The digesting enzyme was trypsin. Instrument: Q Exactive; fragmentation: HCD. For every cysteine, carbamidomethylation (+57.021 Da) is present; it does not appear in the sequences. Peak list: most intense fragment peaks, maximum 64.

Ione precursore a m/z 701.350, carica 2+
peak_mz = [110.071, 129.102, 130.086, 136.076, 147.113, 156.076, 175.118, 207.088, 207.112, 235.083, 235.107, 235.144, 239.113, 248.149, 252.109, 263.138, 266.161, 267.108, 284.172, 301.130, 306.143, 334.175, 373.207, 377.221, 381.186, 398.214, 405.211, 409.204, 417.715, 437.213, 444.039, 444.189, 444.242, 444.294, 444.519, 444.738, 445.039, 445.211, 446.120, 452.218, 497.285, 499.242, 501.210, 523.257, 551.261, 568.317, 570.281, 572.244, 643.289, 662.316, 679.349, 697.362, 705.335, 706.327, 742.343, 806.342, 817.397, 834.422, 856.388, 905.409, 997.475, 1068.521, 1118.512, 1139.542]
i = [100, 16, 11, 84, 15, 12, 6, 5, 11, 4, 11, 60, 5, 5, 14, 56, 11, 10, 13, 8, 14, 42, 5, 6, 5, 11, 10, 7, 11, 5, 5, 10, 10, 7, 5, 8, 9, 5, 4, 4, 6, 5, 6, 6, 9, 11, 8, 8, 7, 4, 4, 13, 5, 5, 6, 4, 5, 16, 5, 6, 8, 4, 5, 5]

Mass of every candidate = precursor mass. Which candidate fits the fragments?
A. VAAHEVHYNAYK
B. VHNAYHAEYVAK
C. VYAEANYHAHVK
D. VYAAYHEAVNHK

Candidate D: VYAAYHEAVNHK. Match counts for b and y ions: 1 for A, 1 for B, 6 for C and 19 for D.

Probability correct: 99%
Ions assigned:
* 110.07 = Imm-H
* 136.08 = Imm-Y
* 235.14 = a2
* 263.14 = b2
* 334.18 = b3
* 129.10 = y1-H2O
* 834.42 = y7
* 147.11 = y1
* 306.14 = internal YAA
* 252.11 = internal NH
* 697.36 = y6
* 284.17 = y2
* 568.32 = y5
* 130.09 = y1-NH3
* 417.72 = y7(2+)
* 266.16 = y2-H2O
* 235.11 = internal YA
* 398.21 = y3
* 207.11 = internal YA-CO
* 267.11 = internal HE
* 405.21 = b4
* 551.26 = b10-NH3(2+)
* 570.28 = y10(2+)
* 301.13 = internal YH
* 997.48 = y8
* 643.29 = y11-NH3(2+)
* 409.20 = y7-NH3(2+)
* 497.29 = y4
* 501.21 = internal AYHE
* 905.41 = b8
* 705.34 = b6
* 239.11 = internal HE-CO
* 1118.51 = b10
* 437.21 = internal HEAV
* 381.19 = y3-NH3
* 1139.54 = y10
* 817.40 = y7-NH3
* 499.24 = y8(2+)
* 1068.52 = y9
* 679.35 = y6-H2O